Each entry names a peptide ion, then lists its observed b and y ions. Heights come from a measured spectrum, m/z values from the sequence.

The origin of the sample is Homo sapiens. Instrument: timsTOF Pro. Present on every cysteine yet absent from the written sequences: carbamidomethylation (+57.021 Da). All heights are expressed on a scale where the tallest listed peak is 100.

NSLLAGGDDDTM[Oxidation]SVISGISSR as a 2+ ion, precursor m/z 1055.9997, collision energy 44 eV
• 262.151	25% y2
• 315.166	61% b3
• 349.183	53% y3
• 428.250	64% b4
• 462.267	36% y4
• 499.287	44% b5
• 519.289	93% y5
• 556.309	20% b6
• 606.321	100% y6
• 613.330	16% b7
• 719.405	91% y7
• 728.357	14% b8
• 818.473	39% y8
• 843.384	19% b9
• 905.505	42% y9
• 1052.541	34% y10
• 1059.459	42% b11
• 1153.588	16% y11
• 1206.494	19% b12
• 1383.642	39% y13
• 1612.712	43% y16
• 1649.732	6% b17

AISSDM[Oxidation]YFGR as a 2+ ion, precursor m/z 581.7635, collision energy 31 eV
• 232.140	61% y2
• 272.160	41% b3
• 379.209	38% y3
• 542.272	52% y4
• 689.308	45% y5
• 804.334	18% y6
• 891.367	54% y7
• 978.399	100% y8

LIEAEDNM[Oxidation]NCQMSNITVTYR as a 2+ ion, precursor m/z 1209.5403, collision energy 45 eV
• 338.182	69% y2
• 356.218	47% b3
• 439.230	100% y3
• 538.298	56% y4
• 556.298	29% b5
• 639.346	65% y5
• 866.473	26% y7
• 932.403	11% b8
• 953.505	68% y8
• 1046.446	12% b9
• 1084.546	66% y9
• 1465.576	11% b12

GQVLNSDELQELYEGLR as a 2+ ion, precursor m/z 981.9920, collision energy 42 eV
• 285.156	62% b3
• 345.224	77% y3
• 398.240	100% b4
• 474.267	52% y4
• 512.283	54% b5
• 599.315	70% b6
• 637.330	49% y5
• 750.414	67% y6
• 843.384	53% b8
• 879.457	47% y7
• 956.468	53% b9
• 1007.516	94% y8
• 1084.527	54% b10
• 1120.600	74% y9
• 1213.570	32% b11
• 1364.669	37% y11
• 1565.744	79% y13

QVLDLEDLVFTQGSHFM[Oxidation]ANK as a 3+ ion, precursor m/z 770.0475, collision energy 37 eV
• 261.156	39% y2
• 332.193	52% y3
• 341.218	43% b3
• 454.208	100% y8 2+
• 456.245	66% b4
• 479.228	26% y4
• 568.761	72% y10 2+
• 626.297	64% y5
• 642.296	75% y11 2+
• 691.830	26% y12 2+
• 748.372	61% y13 2+
• 763.356	23% y6
• 805.885	28% y14 2+
• 813.399	40% b7
• 850.388	14% y7
• 870.406	51% y15 2+
• 907.409	43% y8
• 926.949	67% y16 2+
• 1025.551	28% b9
• 1035.468	27% y9
• 1041.004	66% y18 2+
• 1136.515	61% y10
• 1283.584	11% y11
• 1382.652	17% y12

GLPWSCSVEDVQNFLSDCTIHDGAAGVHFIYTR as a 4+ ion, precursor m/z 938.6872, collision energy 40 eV
• 418.724	35% y6 2+
• 439.230	25% y3
• 454.245	21% b4
• 468.259	36% y7 2+
• 496.769	53% y8 2+
• 541.277	24% b5
• 552.314	45% y4
• 699.382	43% y5
• 701.308	27% b6
• 722.360	38% y13 2+
• 788.340	37% b7
• 829.426	29% y15 2+
• 836.441	24% y6
• 887.408	12% b8
• 909.441	34% y16 2+
• 966.955	38% y17 2+
• 992.531	37% y8
• 1010.471	100% y18 2+
• 1016.451	23% b9
• 1063.568	5% y9
• 1067.013	77% y19 2+
• 1131.478	17% b10
• 1140.547	31% y20 2+
• 1191.627	32% y11
• 1197.568	24% y21 2+
• 1230.546	29% b11
• 1261.598	27% y22 2+
• 1311.132	25% y23 2+
• 1368.645	12% y24 2+
• 1380.605	14% b25 2+
• 1472.647	18% b13
• 1482.701	13% y26 2+
• 1526.217	6% y27 2+

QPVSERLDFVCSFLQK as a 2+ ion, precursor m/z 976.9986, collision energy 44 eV
• 275.171	72% y2
• 325.187	100% b3
• 388.255	40% y3
• 535.324	61% y4
• 541.262	72% b5
• 622.356	68% y5
• 697.363	89% b6
• 782.387	71% y6
• 810.447	51% b7
• 925.474	43% b8
• 1028.523	50% y8
• 1072.542	15% b9
• 1171.611	49% b10

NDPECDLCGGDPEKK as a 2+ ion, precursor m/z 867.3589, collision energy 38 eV
• 275.208	50% y2
• 327.130	34% b3
• 404.250	34% y3
• 456.173	39% b4
• 501.303	100% y4
• 616.203	78% b5
• 616.330	40% y5
• 673.352	25% y6
• 730.373	33% y7
• 731.230	46% b6
• 844.314	35% b7
• 890.404	19% y8
• 1003.488	33% y9
• 1004.345	15% b8
• 1061.366	40% b9
• 1118.515	24% y10
• 1233.415	17% b11
• 1278.545	27% y11
• 1459.510	26% b13
• 1504.641	15% y13